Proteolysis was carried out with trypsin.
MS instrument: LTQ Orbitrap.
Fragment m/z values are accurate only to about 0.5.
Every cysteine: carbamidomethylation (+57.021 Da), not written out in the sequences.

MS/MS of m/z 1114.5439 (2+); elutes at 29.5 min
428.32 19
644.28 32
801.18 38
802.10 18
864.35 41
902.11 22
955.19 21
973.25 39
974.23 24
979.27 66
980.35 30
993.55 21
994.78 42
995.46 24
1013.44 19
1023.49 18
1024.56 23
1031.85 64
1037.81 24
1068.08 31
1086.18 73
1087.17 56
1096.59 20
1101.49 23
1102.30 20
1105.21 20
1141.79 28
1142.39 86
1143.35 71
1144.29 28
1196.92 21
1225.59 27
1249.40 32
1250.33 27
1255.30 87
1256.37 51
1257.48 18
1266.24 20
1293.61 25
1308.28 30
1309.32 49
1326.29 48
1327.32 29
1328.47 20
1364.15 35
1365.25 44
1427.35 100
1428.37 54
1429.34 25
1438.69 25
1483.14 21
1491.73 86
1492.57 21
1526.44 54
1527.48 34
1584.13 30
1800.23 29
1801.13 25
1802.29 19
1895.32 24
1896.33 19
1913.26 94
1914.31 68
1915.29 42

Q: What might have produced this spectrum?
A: {"MALGDDVVTALYDGYTDLPAK": "secure"}

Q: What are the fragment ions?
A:
428.32	y4+
644.28	y6+
801.18	b8+
802.10	b8+ iso1
864.35	y8+
902.11	b9+
955.19	b10-H2O+
973.25	b10+
974.23	b10+ iso1
979.27	y9+
980.35	y9+ iso1
1013.44	y19++
1086.18	b11+
1087.17	b11+ iso1
1105.21	prec-H2O++
1142.39	y10+
1143.35	y10+ iso1
1249.40	b12+
1250.33	b12+ iso1
1255.30	y11+
1256.37	y11+ iso1
1326.29	y12+
1327.32	y12+ iso1
1427.35	y13+
1428.37	y13+ iso1
1526.44	y14+
1527.48	y14+ iso1